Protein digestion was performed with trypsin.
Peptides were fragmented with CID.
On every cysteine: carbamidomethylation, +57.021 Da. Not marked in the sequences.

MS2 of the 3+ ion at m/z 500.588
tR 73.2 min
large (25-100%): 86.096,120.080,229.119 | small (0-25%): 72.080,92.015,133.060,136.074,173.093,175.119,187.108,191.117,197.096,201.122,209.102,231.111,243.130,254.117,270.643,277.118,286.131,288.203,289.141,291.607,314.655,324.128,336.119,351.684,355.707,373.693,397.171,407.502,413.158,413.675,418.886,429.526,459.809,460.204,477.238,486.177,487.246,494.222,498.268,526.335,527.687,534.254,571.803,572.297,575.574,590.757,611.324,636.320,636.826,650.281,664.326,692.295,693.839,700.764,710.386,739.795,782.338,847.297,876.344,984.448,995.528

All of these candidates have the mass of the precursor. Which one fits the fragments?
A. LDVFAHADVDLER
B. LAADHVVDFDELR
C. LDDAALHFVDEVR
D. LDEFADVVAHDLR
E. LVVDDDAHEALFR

LDEFADVVAHDLR (D). Matched b and y ions by option: 5 for A, 3 for B, 4 for C, 12 for D and 2 for E.

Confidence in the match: 99%
Fragment assignments: 86.096 (Imm-L/I) | 120.080 (Imm-F) | 229.119 (b2+) | 498.268 (y9++) | 288.203 (y2+) | 201.122 (a2+) | 636.826 (y11++ isotope) | 636.320 (y11++) | 72.080 (Imm-V) | 710.386 (y6+) | 270.643 (y4++) | 611.324 (y5+) | 693.839 (y12++) | 571.803 (y10++) | 175.119 (y1+) | 277.118 (int. EF) | 355.707 (y6++) | 324.128 (int. AHD) | 995.528 (y9+) | 209.102 (int. AH)